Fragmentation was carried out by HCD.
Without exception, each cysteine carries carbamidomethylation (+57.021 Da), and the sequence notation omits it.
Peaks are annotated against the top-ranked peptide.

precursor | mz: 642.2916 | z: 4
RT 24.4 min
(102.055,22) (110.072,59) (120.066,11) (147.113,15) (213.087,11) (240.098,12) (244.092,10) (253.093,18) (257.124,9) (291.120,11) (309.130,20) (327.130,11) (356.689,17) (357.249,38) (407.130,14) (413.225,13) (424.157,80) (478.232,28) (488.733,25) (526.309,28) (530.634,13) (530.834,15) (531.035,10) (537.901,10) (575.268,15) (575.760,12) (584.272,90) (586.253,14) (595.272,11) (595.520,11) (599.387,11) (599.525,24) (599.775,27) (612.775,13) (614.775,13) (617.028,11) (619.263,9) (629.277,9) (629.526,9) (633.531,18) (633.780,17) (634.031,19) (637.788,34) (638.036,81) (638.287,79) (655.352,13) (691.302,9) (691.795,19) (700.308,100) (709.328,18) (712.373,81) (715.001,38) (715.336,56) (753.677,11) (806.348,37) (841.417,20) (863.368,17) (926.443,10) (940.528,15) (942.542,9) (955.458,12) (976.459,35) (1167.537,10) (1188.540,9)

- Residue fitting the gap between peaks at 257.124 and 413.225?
  The two peaks differ by 156.101; this matches arginine (R), residue mass 156.101.

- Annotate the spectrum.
  y1 = 120.066; y2 = 257.124; y3 = 413.225; y4 = 526.309; y5 = 655.352; y6 = 712.373; y6^2 = 356.689; y7 = 841.417; y8 = 955.458; y8^2 = 478.232; y10 = 1167.537; y10^2 = 584.272; y19^3 = 715.001; y21^4 = 599.525; b3 = 309.130; b4 = 424.157; b11^2 = 586.253; b13^2 = 700.308; b15^2 = 806.348; b15^3 = 537.901; b16^2 = 863.368; y1-H2O = 102.055; y10-H2O^2 = 575.268; y10-NH3^2 = 575.760; b3-H2O = 291.120; b4-NH3 = 407.130; b13-H2O^2 = 691.302; b13-NH3^2 = 691.795; precursor-H2O^4 = 637.788; precursor-NH3^4 = 638.036; int DP = 213.087; int QD = 244.092; int HD = 253.093; int PDN = 327.130; Imm-H = 110.072; y21^4 isotope = 599.775; precursor-NH3^4 isotope = 638.287; y19^3 isotope = 715.336

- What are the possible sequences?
  NGHDPGRGHQDLDPDNEGELRHT (confident, 99%)